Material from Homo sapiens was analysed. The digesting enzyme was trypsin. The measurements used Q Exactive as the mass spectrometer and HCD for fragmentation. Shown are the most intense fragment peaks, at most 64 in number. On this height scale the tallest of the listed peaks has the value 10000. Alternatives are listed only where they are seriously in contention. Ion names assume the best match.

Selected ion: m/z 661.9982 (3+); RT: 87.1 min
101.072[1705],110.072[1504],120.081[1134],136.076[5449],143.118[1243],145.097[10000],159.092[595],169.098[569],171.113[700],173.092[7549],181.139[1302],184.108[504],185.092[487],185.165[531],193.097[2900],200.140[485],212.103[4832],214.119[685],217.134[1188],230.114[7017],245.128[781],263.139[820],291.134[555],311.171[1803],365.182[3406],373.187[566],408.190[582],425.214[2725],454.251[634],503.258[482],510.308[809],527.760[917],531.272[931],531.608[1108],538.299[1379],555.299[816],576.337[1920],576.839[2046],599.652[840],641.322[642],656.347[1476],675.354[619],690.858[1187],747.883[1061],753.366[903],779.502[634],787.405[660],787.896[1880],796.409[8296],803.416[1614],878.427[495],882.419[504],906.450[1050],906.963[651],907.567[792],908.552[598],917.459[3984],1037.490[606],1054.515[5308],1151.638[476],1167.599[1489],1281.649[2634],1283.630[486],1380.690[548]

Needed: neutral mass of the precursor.
Taking the proton mass 1.00728 off the m/z and then multiplying by 3 gives 1982.973 Da.

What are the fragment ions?
145.097 a2, 796.409 y13^2, 173.092 b2, 230.114 b3, 136.076 imm Y, 1054.515 y8, 212.103 b3-H2O, 917.459 y7, 425.214 int(PNVN), 1281.649 y10, 787.896 y13-NH3^2, 311.171 int(PNV), 803.416 y6, 110.072 imm H, 1167.599 y9, 656.347 y5, 538.299 int(PNVNI), 181.139 y1, 690.858 y11^2, 120.081 imm F, 747.883 y12^2, 906.450 y15^2, 527.760 y8^2, 555.299 y4, 214.119 int(NV), 787.405 y13-H2O^2, 641.322 y10^2, 454.251 y3, 675.354 int(PNVNIH), 1037.490 y8-NH3, 159.092 imm W

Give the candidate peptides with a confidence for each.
{"TAGYPNVNIHNFTTSWR(+6.02)": "99%"}

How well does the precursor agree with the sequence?
The calculated value is m/z 661.9971, and the resulting error is +1.7 ppm.

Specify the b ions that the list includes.
b2 and b3.